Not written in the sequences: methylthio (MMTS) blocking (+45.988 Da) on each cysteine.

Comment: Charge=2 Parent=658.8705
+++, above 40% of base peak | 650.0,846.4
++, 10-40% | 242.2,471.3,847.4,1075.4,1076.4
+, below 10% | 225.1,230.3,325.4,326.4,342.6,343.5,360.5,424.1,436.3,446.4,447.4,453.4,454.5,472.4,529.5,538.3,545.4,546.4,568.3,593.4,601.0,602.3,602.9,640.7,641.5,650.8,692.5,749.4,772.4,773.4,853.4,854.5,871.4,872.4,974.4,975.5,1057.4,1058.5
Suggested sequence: IQTQPGFVGTLR
Match confidence: very strong
Not ruled out: none
Modifications: none
Chemical formula: C59H97N17O17
Monoisotopic mass: 1315.7248 Da
Cleavages seen: 7 of 11
Stretches of unproven order: G6-F7, G9-R12
Identified fragments: 650.0 (parent-H2O(2+)) | 846.4 (y8) | 1075.4 (y10) | 847.4 (y8 M+1) | 1076.4 (y10 M+1) | 242.2 (b2) | 471.3 (b4) | 453.4 (b4-H2O) | 974.4 (y9) | 529.5 (y10-H2O(2+)) | 446.4 (y4) | 545.4 (y5) | 538.3 (y10(2+)) | 871.4 (b8) | 975.5 (y9 M+1) | 454.5 (b4-H2O M+1) | 225.1 (b2-NH3) | 772.4 (b7) | 749.4 (y7) | 325.4 (b3-H2O) | 602.3 (y11(2+)) | 546.4 (y5 M+1) | 472.4 (b4 M+1) | 447.4 (y4 M+1) | 872.4 (b8 M+1) | 773.4 (b7 M+1)

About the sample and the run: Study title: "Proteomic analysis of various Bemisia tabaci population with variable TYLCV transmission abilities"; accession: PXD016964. The origin of the sample is Bemisia tabaci. The sample: material: whole adult insects; medium: cotton seedlings. Proteolytic enzyme: trypsin. Acquisition was done on LTQ Orbitrap Velos. Fragment m/z values are accurate only to about 0.5.